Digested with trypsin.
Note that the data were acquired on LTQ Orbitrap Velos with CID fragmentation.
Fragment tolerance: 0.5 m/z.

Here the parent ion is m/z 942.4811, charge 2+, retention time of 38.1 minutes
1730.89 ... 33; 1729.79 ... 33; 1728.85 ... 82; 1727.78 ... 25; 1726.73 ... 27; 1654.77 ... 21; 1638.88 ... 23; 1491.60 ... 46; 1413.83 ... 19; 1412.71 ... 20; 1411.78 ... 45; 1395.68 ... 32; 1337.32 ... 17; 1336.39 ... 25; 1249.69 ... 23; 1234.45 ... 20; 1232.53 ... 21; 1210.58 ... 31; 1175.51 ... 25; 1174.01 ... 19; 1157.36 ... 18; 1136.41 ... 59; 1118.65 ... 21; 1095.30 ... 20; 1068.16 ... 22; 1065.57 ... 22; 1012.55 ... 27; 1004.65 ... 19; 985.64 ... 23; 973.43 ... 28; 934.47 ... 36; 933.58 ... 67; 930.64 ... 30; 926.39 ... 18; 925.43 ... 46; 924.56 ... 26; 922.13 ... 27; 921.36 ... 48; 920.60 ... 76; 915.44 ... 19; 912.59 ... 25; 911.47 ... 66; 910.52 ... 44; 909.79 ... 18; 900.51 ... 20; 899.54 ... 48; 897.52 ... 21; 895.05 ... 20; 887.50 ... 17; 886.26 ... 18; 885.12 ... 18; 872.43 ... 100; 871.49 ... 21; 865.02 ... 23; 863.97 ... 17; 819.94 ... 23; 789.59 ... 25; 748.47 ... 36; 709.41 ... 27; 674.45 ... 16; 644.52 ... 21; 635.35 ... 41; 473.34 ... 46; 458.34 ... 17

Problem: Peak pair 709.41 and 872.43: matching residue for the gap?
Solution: The residue matching the gap of 163.02 is tyrosine (Y), residue mass 163.06.

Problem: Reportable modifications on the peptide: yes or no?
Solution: Yes, it bears a TMT 6/10/11-plex tag on the N-terminus.

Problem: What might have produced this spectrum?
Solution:
#1 [TMT6plex]-YNQLYTYGYGSVAR, 99%

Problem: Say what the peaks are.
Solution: 872.43 y8, 933.58 prec-H2O++, 911.47 b5, 1136.41 y10, 1491.60 y13, 635.35 b3, 748.47 b4, 1395.68 b9, 973.43 y9, 709.41 y7, 1012.55 b6, 912.59 b5 13C, 1175.51 b7, 1249.69 y11, 1638.88 b12, 1232.53 b8

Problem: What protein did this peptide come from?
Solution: Galectin-3-binding protein (Lgals3bp, Q07797), residues 433 to 446.